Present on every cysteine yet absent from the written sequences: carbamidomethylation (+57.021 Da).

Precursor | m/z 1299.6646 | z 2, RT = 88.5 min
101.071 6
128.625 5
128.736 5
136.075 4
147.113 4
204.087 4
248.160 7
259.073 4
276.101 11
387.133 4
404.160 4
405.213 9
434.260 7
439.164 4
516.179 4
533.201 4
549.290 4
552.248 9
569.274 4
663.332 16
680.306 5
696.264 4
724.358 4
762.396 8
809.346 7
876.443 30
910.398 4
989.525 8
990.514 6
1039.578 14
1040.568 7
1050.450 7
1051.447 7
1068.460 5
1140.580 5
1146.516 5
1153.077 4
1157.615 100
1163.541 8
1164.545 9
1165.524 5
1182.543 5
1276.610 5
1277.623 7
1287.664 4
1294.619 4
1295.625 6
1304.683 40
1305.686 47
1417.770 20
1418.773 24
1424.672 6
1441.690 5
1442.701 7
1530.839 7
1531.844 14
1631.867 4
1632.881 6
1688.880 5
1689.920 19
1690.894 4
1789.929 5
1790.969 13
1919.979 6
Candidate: LYQM[Oxidation]QETGTLLFPAINVNDSVTK [firm, 99%]
Mods: oxidation on M4; Chemical formula: C115H184N28O38S; Theoretical neutral mass: 2597.3047 Da; Mass error: +3.8 ppm; Bonds covered: 17 of 22; Source protein: Adenosylhomocysteinase (AXG93_4360s1170, A0A176W2L4); Location: 328-350; Organism: Marchantia polymorpha; Precursor neutral mass: 2597.315 Da; Residues the ladder does not order: L1-Q3, G8-T9, P13-A14, S20-V21
Peaks accounted for: 147.113: y1, 248.160: y2, 434.260: y4, 549.290: y5, 663.332: y6, 762.396: y7, 876.443: y8, 989.525: y9, 1157.615: y11, 1304.683: y12, 1417.770: y13, 1530.839: y14, 405.213: b3, 552.248: b4, 680.306: b5, 809.346: b6, 910.398: b7, 1068.460: b9, 1294.619: b11, 1441.690: b12, 1140.580: y11-NH3, 1287.664: y12-NH3, 1153.077: y21-NH3²⁺, 1050.450: b9-H2O, 1051.447: b9-NH3, 1163.541: b10-H2O, 1276.610: b11-H2O, 1277.623: b11-NH3, 1424.672: b12-NH3, 276.101: internal QM[Oxidation], 404.160: internal QM[Oxidation]Q, 439.164: internal YQM[Oxidation], 533.201: internal QM[Oxidation]QE, 101.071: immonium Q, 136.075: immonium Y, 1164.545: b10-H2O iso1, 1295.625: b11 iso1, 1305.686: y12 iso1, 1418.773: y13 iso1, 1442.701: b12 iso1

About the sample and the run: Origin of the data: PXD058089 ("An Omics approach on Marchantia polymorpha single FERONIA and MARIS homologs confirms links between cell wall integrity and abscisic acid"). The sample analysed here came from Marchantia polymorpha. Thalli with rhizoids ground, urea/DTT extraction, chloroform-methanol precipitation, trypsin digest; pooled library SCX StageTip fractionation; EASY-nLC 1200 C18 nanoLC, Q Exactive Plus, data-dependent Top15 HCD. Recorded for this sample: run type: fraction series; material: thallus with rhizoids; pooled conditions: Tak-1, Tak-2, Mpfer-1, Mpmri-1; extract: strong cation exchange fractionation; fraction: SCX fraction 6. Protein cleavage by trypsin. Mass spectrometer Q Exactive Plus, fragmentation HCD.